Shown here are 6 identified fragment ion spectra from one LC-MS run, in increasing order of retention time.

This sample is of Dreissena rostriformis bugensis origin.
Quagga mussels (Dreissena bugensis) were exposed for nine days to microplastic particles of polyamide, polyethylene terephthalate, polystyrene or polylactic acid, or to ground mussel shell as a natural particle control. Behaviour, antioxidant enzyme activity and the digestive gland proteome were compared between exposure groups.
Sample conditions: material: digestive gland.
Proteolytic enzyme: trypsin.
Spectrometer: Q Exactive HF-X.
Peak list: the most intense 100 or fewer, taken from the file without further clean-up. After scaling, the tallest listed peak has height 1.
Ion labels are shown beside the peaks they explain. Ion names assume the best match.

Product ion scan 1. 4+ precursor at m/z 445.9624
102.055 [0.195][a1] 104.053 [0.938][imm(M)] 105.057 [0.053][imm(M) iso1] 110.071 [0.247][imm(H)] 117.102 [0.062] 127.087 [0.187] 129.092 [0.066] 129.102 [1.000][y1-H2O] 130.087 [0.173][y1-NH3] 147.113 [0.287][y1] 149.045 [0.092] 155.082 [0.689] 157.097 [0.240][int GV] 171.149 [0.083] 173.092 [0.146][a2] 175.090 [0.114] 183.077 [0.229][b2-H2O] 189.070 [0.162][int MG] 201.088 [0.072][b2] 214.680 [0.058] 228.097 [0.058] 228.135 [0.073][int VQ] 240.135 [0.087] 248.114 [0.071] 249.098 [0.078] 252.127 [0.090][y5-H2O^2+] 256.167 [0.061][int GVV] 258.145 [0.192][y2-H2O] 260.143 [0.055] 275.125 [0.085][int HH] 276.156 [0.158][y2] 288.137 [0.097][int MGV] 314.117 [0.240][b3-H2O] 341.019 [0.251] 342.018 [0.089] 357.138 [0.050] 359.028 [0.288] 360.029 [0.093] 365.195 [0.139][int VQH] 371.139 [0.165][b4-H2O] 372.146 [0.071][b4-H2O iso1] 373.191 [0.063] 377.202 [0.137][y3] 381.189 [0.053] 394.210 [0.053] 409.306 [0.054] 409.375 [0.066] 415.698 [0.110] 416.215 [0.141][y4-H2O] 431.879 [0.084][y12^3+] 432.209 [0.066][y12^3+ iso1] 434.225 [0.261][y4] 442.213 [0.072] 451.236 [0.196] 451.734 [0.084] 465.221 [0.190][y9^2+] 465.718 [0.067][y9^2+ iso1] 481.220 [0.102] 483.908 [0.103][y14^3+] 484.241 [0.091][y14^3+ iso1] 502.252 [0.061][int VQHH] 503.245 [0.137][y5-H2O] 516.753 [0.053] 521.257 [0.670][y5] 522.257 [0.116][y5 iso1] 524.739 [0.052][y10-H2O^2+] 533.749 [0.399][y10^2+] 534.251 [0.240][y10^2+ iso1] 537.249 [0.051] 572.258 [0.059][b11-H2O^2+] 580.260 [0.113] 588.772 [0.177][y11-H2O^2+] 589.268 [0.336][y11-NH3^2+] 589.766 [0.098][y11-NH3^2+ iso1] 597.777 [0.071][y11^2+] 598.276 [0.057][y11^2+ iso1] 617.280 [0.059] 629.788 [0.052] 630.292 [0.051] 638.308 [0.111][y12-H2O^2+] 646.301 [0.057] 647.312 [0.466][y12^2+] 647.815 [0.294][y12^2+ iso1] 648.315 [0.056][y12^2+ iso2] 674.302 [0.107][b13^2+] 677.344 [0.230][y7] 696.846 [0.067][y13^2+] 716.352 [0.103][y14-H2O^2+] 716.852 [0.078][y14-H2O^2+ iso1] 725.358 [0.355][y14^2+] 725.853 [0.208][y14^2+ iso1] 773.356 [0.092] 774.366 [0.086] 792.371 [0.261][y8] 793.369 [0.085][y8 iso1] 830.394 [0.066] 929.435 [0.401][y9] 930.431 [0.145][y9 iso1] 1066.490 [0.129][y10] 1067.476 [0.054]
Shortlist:
#1 EAMGVVQHHDGVSGTEK, probability 0.99

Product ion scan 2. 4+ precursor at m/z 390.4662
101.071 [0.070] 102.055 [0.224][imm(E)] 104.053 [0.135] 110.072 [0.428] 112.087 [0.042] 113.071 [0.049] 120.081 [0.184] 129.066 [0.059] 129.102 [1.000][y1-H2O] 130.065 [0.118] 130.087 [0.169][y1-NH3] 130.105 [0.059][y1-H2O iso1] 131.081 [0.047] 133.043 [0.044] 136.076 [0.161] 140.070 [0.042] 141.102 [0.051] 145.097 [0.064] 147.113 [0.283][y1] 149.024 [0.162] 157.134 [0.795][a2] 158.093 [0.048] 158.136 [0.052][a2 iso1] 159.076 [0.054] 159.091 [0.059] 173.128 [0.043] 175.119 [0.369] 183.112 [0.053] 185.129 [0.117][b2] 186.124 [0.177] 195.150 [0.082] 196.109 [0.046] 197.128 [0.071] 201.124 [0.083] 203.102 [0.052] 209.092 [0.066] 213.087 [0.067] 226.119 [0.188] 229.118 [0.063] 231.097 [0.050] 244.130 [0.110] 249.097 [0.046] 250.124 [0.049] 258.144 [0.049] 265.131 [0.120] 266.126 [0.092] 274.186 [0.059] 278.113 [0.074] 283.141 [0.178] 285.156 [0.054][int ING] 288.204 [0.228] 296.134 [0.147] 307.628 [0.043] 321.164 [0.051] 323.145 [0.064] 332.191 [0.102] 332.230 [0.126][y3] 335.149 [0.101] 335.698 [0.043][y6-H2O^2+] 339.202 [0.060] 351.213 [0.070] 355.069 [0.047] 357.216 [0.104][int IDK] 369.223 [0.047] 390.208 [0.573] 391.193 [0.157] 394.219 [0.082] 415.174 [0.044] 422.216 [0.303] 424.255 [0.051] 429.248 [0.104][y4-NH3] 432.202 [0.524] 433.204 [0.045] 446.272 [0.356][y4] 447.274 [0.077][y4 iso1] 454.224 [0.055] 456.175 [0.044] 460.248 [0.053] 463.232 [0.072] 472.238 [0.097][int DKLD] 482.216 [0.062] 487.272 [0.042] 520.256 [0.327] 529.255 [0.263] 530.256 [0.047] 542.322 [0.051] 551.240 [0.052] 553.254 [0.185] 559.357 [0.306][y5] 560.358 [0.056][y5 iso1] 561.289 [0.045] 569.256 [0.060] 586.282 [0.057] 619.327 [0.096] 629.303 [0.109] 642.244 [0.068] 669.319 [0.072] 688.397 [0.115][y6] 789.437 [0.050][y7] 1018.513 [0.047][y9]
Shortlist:
#1 AIDKLDNTEINGKK, probability 0.99

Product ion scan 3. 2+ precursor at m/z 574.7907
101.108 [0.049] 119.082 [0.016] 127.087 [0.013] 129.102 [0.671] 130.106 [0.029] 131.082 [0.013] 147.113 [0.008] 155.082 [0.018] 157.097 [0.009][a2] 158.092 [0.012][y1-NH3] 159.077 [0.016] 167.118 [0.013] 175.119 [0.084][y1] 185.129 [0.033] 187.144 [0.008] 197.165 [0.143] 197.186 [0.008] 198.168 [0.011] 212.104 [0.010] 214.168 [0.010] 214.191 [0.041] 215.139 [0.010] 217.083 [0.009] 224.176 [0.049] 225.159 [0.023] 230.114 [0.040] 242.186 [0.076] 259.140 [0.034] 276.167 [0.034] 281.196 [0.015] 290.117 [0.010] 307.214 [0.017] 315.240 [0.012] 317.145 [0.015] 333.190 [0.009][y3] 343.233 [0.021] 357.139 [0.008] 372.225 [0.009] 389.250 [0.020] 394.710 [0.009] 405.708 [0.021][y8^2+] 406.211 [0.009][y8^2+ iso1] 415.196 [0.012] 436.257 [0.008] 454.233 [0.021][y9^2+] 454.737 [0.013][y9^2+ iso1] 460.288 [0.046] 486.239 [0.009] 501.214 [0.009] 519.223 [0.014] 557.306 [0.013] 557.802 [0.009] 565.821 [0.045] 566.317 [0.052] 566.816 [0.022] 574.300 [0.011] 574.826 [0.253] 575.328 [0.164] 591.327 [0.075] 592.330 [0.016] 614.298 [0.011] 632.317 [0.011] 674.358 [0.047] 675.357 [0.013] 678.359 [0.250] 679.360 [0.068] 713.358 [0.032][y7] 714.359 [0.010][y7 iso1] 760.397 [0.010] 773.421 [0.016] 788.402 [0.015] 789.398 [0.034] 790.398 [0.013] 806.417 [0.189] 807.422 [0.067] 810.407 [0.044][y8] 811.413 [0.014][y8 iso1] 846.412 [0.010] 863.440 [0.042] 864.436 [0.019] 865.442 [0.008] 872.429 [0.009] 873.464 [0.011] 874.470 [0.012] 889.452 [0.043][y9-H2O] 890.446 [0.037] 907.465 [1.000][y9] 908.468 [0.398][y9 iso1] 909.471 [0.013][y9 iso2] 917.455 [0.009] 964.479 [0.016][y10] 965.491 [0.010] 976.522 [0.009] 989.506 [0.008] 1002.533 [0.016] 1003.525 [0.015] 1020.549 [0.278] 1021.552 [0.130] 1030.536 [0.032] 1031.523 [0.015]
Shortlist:
#1 SPGPPPAPDASR, probability 0.90

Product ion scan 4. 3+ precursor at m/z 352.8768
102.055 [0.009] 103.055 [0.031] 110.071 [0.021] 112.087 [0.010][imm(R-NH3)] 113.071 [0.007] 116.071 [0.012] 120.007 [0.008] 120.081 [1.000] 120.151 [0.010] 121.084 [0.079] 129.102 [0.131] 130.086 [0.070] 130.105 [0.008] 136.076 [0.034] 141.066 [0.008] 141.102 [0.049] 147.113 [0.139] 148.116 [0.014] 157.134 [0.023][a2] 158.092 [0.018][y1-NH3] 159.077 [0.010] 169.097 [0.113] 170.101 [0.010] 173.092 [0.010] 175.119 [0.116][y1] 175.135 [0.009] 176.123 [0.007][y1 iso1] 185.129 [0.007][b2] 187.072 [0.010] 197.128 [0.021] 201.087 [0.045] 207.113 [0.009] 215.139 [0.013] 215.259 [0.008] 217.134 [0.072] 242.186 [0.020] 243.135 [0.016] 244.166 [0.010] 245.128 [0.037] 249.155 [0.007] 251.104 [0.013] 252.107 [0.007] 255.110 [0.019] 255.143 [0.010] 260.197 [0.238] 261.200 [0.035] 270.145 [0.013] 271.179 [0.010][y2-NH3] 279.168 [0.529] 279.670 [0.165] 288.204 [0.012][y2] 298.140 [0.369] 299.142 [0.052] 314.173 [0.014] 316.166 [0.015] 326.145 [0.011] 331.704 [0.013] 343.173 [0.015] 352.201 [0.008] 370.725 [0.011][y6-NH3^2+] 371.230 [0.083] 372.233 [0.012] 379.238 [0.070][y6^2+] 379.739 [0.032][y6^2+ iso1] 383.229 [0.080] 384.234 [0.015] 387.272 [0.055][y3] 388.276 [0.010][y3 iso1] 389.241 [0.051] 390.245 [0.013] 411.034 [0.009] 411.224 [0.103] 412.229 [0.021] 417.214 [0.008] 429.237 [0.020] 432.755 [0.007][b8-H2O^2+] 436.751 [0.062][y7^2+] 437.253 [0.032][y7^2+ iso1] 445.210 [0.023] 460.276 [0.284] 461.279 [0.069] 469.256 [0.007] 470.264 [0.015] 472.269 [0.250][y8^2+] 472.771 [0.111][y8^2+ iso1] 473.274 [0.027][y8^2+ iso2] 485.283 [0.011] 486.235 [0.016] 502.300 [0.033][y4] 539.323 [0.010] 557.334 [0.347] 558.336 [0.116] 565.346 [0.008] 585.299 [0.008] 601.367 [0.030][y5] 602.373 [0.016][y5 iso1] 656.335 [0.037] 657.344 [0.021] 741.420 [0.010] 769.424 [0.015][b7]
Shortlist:
#1 LADRVDVIR, probability 0.90

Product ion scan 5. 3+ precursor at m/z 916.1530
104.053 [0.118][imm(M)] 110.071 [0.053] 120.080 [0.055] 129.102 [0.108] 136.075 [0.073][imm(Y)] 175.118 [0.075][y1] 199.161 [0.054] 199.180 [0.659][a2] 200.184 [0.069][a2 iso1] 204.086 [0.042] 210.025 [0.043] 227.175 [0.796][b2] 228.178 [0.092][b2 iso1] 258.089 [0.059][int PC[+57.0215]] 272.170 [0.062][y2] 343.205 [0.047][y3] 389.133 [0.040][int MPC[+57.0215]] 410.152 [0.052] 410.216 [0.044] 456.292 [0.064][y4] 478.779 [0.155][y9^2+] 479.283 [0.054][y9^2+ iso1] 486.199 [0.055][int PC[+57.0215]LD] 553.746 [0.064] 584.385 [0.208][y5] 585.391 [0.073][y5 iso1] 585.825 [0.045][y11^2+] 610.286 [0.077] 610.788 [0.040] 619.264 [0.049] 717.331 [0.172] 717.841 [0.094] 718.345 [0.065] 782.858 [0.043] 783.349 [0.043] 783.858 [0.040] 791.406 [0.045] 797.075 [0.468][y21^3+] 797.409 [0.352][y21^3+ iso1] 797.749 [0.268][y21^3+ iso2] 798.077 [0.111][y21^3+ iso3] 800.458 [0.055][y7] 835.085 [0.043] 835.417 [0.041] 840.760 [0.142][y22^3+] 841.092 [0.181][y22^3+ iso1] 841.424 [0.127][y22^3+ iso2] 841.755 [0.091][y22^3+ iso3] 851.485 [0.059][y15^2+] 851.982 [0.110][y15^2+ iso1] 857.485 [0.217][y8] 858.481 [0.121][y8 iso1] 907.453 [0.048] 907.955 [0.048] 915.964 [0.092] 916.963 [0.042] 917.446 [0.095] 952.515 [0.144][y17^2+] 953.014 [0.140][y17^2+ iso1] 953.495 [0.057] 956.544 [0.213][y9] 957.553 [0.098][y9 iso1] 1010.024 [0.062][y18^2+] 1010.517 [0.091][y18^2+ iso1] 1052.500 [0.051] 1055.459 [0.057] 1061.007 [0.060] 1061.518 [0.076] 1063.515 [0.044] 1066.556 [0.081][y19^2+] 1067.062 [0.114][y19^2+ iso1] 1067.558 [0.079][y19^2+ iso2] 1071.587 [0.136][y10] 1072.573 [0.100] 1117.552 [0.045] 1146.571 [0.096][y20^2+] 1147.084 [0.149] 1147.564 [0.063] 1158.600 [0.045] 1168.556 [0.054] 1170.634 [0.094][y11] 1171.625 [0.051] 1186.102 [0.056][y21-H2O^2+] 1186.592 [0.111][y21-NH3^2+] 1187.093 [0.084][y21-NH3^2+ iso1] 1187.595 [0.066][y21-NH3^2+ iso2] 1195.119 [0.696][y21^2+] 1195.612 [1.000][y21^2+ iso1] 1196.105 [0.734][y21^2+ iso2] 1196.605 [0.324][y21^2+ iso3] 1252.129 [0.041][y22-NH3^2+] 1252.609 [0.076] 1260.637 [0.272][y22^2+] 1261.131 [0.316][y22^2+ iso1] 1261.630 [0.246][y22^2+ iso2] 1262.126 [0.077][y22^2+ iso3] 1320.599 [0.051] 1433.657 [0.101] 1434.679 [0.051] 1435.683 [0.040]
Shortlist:
#1 LIMPC[+57.0215]LDSDRIYVVDVGTDKLAPR, probability 0.90

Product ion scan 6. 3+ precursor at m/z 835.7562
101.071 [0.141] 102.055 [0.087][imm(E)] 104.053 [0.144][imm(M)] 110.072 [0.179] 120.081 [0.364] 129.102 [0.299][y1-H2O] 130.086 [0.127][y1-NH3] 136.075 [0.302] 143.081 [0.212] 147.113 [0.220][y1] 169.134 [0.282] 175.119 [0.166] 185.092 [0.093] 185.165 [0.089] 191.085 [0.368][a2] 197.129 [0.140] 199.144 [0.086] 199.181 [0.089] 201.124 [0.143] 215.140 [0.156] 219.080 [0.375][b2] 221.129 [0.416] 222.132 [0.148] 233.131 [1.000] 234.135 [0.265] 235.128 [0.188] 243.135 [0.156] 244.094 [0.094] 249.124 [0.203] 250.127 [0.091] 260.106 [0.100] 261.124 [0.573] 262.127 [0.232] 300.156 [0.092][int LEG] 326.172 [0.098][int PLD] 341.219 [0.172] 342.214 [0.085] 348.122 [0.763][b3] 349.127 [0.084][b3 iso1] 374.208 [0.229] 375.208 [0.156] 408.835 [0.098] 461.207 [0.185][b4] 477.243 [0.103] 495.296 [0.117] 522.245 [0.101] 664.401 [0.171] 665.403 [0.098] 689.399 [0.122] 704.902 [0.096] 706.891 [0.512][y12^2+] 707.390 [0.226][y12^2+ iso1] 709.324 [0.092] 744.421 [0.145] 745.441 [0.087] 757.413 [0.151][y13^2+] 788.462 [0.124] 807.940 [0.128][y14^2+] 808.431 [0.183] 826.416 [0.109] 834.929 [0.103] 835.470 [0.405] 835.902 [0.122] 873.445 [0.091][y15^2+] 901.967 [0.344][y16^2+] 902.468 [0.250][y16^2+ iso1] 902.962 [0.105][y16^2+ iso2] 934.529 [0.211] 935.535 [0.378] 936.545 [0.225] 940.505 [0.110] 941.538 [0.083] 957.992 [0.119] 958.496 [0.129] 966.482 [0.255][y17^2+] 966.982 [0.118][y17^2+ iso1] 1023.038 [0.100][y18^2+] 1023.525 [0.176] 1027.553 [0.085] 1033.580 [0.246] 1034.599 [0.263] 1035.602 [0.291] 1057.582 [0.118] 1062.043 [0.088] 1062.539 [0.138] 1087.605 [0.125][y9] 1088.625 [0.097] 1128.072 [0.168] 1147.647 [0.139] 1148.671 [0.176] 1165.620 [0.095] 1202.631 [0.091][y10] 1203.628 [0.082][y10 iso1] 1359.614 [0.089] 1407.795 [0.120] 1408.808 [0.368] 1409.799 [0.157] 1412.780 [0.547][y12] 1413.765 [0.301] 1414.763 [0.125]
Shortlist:
#1 SMEILEGMTTPLDLNDRESLLK, probability 0.99